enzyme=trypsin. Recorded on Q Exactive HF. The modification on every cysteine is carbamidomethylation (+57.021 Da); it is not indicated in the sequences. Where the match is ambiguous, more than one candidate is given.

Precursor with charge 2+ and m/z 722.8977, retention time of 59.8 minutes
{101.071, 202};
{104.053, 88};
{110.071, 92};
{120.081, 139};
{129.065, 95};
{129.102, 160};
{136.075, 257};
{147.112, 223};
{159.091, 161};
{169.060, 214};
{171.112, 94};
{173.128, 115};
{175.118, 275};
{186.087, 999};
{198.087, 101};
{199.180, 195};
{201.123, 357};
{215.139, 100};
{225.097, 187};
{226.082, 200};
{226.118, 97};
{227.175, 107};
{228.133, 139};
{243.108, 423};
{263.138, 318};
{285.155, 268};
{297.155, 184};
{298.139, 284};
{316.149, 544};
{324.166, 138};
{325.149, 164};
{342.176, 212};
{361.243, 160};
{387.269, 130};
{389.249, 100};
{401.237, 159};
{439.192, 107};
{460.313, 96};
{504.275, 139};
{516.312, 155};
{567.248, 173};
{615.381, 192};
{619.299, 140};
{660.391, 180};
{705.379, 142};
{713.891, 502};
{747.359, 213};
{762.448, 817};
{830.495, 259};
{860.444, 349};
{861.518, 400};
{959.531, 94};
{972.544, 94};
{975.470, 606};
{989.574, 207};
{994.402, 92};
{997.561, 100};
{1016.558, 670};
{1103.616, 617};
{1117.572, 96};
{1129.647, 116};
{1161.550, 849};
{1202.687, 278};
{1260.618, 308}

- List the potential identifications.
  LSDIGEGIAEVTLK
Match probability: 99%
Competing matches: none in contention

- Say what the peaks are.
  147.112 is y1, 361.243 is y3, 460.313 is y4, 660.391 is y6, 830.495 is y8, 959.531 is y9, 1016.558 is y10, 1129.647 is y11, 201.123 is b2, 316.149 is b3, 129.102 is y1-H2O, 298.139 is b3-H2O, 173.128 is a2, 713.891 is prec-H2O++
Apparently also in the isolation window: QNVNQVFVEIVR [z=2] - 175.118 is y1, 243.108 is b2, 342.176 is b3, 387.269 is y3, 516.312 is y4, 615.381 is y5, 762.448 is y6, 861.518 is y7, 989.574 is y8, 1103.616 is y9, 1202.687 is y10